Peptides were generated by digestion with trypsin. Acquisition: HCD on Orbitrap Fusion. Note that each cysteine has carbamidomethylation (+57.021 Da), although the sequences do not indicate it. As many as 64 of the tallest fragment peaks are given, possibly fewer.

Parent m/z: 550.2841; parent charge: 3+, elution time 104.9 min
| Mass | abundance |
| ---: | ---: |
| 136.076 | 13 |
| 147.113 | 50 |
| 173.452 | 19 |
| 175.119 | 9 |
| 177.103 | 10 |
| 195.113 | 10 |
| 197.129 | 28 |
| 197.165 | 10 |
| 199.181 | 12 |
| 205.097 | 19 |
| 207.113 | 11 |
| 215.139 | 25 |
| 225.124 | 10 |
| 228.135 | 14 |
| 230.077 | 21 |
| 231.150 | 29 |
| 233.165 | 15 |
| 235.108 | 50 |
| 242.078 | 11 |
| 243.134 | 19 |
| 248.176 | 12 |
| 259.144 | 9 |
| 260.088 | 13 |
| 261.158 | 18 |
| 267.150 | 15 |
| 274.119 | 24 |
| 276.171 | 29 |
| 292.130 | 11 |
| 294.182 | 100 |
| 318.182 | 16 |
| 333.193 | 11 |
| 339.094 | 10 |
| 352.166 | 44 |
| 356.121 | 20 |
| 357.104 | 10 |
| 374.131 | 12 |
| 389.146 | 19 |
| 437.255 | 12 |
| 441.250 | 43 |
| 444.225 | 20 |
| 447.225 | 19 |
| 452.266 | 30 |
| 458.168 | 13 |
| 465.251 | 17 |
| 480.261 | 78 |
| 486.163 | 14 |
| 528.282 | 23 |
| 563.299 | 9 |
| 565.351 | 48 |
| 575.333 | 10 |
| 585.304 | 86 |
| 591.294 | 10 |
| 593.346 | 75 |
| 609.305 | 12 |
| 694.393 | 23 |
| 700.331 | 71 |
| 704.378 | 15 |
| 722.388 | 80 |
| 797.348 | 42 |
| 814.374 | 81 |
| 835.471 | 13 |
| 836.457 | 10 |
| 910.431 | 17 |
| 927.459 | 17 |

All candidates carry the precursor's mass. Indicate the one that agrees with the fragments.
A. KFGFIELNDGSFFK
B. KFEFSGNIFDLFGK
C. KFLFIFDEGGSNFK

The peptide is KFGFIELNDGSFFK (A). Matches (b and y ions) = 14 for A, 2 for B and 4 for C.

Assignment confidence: 0.99
Identified fragments: 147.113 y(1), 294.182 y(2), 441.250 y(3), 528.282 y(4), 585.304 y(5), 700.331 y(6), 814.374 y(7), 927.459 y(8), 276.171 b(2), 333.193 b(3), 480.261 b(4), 593.346 b(5), 722.388 b(6), 835.471 b(7), 797.348 y(7)-17, 910.431 y(8)-17, 259.144 b(2)-17, 575.333 b(5)-18, 704.378 b(6)-18, 248.176 a(2), 452.266 a(4), 565.351 a(5), 694.393 a(6), 177.103 internal FG-28, 205.097 internal FG, 207.113 internal SF-28, 215.139 internal IE-28, 225.124 internal IE-18, 228.135 internal LN, 230.077 internal ND, 233.165 internal FI-28, 235.108 internal SF, 242.078 internal DGS-18, 243.134 internal IE, 260.088 internal DGS, 261.158 internal FI, 274.119 internal GSF-18, 292.130 internal GSF, 318.182 internal GFI, 352.166 internal FGF, 374.131 internal NDGS, 447.225 internal GFIE, 465.251 internal FGFI